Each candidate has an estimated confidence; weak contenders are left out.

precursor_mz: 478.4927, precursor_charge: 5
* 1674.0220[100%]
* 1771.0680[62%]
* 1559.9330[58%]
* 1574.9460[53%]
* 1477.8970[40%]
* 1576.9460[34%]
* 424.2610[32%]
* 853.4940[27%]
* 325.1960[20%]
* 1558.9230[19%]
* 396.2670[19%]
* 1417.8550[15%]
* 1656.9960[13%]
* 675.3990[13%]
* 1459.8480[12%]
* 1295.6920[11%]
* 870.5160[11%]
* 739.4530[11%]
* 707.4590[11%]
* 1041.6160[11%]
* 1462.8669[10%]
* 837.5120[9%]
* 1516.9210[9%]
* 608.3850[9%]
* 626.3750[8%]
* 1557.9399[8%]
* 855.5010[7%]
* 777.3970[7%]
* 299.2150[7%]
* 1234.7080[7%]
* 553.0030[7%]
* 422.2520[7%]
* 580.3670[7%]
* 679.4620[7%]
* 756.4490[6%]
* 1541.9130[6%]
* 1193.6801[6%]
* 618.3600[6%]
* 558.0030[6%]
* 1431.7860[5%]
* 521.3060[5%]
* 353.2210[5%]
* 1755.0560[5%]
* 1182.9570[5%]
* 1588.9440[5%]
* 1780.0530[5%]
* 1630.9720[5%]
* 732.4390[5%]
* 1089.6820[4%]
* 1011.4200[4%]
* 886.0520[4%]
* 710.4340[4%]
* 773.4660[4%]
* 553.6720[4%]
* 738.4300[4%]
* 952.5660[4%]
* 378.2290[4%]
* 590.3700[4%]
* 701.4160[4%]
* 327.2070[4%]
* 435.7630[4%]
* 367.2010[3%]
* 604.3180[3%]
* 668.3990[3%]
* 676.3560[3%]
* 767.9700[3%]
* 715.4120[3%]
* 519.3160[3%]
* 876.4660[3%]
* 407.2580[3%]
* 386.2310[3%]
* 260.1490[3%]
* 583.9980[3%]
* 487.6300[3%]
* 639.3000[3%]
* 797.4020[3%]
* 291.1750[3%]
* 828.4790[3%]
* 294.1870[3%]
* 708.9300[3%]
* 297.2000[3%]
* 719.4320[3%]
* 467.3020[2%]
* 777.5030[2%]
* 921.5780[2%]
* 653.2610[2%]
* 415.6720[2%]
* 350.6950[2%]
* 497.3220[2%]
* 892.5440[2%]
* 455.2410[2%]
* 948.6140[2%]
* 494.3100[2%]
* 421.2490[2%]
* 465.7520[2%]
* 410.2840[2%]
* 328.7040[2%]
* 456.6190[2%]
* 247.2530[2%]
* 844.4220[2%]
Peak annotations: 297.2000 -> a3, 325.1960 -> b3, 327.2070 -> internal-ARV, 353.2210 -> internal-RVP, 378.2290 -> y6-H2O^2, 396.2670 -> a4, 424.2610 -> b4, 435.7630 -> y7^2, 521.3060 -> b5, 590.3700 -> a6, 608.3850 -> internal-PIARAV, 618.3600 -> b6, 675.3990 -> y12-NH3^2, 701.4160 -> b14-H2O^2, 710.4340 -> b14^2, 715.4120 -> b7, 756.4490 -> y6-NH3, 773.4660 -> y6, 837.5120 -> y15^2, 853.4940 -> y7-NH3, 870.5160 -> y7, 886.0520 -> y16^2, 952.5660 -> y8-NH3, 1462.8669 -> y13-NH3, 1558.9230 -> y14-H2O, 1559.9330 -> y14-NH3, 1576.9460 -> y14, 1656.9960 -> y15-NH3, 1674.0220 -> y15, 1771.0680 -> y16
Peptide: PARVPPPPPIARAVVPSKRQRV
Confidence: fairly high, 90%
Modifications: none
Precursor mass error: -5.0 ppm
Backbone bonds with an ion: 9 of 21
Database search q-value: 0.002
From protein: Heterogeneous nuclear ribonucleoproteins C1/C2 (HNRNPC, P07910)
Organism: Homo sapiens

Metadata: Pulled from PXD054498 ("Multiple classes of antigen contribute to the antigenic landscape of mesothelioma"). The sample was prepared from Homo sapiens. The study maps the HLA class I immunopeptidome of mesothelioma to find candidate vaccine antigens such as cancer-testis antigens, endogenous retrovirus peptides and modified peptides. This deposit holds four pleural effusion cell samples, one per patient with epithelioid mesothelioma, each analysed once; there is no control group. Experimental condition: material: pleural effusion cells; clinical group: epithelioid malignant pleural mesothelioma; extract: HLA class I peptides (W6/32 immunoprecipitation). The samples were not digested with a protease. Spectrometer: Bruker Daltonics timsTOF series.